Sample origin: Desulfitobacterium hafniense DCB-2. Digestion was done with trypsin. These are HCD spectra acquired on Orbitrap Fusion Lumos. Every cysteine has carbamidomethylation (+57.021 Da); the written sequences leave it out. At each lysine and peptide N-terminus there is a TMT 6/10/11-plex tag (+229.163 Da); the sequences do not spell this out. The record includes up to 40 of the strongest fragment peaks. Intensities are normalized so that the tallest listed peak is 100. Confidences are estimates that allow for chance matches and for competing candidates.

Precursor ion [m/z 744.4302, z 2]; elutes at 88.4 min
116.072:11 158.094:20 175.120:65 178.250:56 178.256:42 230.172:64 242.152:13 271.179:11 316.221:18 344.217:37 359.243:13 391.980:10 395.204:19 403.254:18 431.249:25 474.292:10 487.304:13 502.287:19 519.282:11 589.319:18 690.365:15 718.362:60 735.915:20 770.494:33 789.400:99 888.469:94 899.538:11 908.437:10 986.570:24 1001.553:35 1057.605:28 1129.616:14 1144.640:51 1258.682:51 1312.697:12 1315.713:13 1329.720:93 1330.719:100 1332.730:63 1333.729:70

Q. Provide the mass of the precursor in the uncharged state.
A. (m/z − 1.00728) × 2 = 1486.846 Da.

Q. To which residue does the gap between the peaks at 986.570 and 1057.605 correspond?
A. Peak-to-peak difference 71.035; matches alanine (A), residue mass 71.037.

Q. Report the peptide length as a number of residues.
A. The peptide is 12 residues long.

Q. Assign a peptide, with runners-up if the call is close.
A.
#1 NSASEAVLQALR (99%)

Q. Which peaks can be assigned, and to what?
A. b6 789.400 | b7 888.469 | y1 175.120 | intact tag 230.172 | b5 718.362 | y11 1144.640 | b1 344.217 | b8 1001.553 | y7 770.494 | y10 1057.605 | b2 431.249 | y9 986.570 | p-NH3++ 735.915 | y1-NH3 158.094 | b3 502.287 | a1 316.221 | b4 589.319 | a2 403.254 | a5 690.365 | b9 1129.616 | y4 487.304 | y3 359.243 | LQ internal 242.152 | y8 899.538 | y2-NH3 271.179 | a3 474.292

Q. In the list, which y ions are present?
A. y1, y3, y4, y7, y8, y9, y10 and y11.

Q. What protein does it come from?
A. Flavodoxin-like fold domain-containing protein (Dhaf_2133, B8FS31), residues 15 to 26.

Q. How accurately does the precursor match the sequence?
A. Theory gives m/z 744.4226; the error is then +10.2 ppm.

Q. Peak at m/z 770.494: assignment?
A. The ion y7 accounts for m/z 770.494: the last 7 residues (AVLQALR), charge 1+.